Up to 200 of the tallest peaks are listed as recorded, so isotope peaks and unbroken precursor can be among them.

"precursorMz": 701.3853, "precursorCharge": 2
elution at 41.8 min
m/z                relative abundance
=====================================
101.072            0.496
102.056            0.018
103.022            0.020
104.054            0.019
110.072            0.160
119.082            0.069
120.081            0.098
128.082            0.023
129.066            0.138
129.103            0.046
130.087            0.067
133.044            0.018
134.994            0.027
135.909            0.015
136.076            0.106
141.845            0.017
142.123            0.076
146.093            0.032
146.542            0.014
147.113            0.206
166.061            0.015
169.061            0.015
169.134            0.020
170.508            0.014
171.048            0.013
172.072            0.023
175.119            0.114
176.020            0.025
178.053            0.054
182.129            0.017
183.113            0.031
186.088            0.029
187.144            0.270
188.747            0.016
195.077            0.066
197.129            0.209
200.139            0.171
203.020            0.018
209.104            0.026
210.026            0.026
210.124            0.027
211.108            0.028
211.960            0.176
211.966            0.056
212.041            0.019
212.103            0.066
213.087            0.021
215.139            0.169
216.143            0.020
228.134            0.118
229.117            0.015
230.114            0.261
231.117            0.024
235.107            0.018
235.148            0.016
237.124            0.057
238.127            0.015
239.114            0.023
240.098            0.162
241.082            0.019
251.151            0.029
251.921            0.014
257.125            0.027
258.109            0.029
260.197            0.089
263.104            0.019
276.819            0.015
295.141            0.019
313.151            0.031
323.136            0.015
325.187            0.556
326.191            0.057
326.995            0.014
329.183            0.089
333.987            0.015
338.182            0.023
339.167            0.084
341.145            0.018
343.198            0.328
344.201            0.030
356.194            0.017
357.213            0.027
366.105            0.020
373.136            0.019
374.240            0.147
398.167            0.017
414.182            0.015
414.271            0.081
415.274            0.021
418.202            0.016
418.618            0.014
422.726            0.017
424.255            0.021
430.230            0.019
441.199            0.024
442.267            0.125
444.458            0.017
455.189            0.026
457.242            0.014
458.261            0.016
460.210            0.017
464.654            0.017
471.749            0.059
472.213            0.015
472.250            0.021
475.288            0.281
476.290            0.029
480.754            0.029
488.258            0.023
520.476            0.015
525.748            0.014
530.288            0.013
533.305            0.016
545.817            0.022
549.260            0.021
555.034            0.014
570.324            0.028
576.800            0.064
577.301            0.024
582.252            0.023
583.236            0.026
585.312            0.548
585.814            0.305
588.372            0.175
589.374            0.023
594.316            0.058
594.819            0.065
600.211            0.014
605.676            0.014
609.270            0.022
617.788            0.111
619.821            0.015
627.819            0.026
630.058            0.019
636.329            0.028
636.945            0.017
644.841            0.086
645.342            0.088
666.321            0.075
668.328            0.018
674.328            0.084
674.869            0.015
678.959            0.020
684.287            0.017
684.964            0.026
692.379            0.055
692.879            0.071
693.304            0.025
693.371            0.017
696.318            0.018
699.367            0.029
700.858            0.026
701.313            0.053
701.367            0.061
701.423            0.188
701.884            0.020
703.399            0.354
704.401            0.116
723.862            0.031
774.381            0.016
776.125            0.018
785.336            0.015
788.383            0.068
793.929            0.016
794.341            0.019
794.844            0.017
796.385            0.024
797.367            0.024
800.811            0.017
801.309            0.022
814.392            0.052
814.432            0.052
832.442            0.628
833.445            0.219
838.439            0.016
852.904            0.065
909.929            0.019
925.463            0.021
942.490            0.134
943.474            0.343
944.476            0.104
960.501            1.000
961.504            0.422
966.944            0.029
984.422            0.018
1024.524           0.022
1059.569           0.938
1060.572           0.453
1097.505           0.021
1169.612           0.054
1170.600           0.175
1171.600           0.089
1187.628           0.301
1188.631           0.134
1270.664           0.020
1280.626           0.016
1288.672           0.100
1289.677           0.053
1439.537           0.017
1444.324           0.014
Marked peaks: 147.113 [y1], 260.197 [y2], 374.240 [y3], 475.288 [y4], 588.372 [y5], 703.399 [y6], 832.442 [y7], 960.501 [y8], 480.754 [y8 2+], 1059.569 [y9], 530.288 [y9 2+], 1187.628 [y10], 594.316 [y10 2+], 1288.672 [y11], 644.841 [y11 2+], 215.139 [b2], 343.198 [b3], 442.267 [b4], 570.324 [b5], 699.367 [b6], 814.392 [b7], 129.103 [y1-H2O], 130.087 [y1-NH3], 357.213 [y3-NH3], 458.261 [y4-NH3], 814.432 [y7-H2O], 942.490 [y8-H2O], 943.474 [y8-NH3], 471.749 [y8-H2O 2+], 1169.612 [y10-H2O], 1170.600 [y10-NH3], 585.312 [y10-H2O 2+], 1270.664 [y11-H2O], 636.329 [y11-NH3 2+], 197.129 [b2-H2O], 325.187 [b3-H2O], 424.255 [b4-H2O], 796.385 [b7-H2O], 797.367 [b7-NH3], 187.144 [a2], 414.271 [a4], 692.379 [parent-H2O 2+], 200.139 [int. QV-CO], 212.103 [int. TQ-H2O], 228.134 [int. QV], 229.117 [int. DI], 230.114 [int. TQ], 240.098 [int. QE-H2O], 258.109 [int. QE], 329.183 [int. TQV], 356.194 [int. QVQ], 373.136 [int. QED], 457.242 [int. TQVQ], 101.072 [imm(Q)], 102.056 [imm(E)], 216.143 [b2 M+1], 231.117 [int. TQ M+1], 326.191 [b3-H2O M+1], 344.201 [b3 M+1], 415.274 [a4 M+1], 472.250 [y8-H2O 2+ M+1], 476.290 [y4 M+1], 585.814 [y10-H2O 2+ M+1], 589.374 [y5 M+1], 594.819 [y10 2+ M+1], 645.342 [y11 2+ M+1], 692.879 [parent-H2O 2+ M+1], 704.401 [y6 M+1], 833.445 [y7 M+1], 944.476 [y8-NH3 M+1], 961.504 [y8 M+1], 1060.572 [y9 M+1], 1171.600 [y10-NH3 M+1], 1188.631 [y10 M+1], 1289.677 [y11 M+1]
Leading candidate: ITQVQEDITNLK (confidence 99%)
Matched intensity: 74%
Backbone bonds with an ion: 11 of 11

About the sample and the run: Organism: Homo sapiens. Recorded for this sample: strain: U2OS; material: cells; method: Q Exactive HF; fraction: F2. The sample was digested using trypsin. Fragmentation | HCD.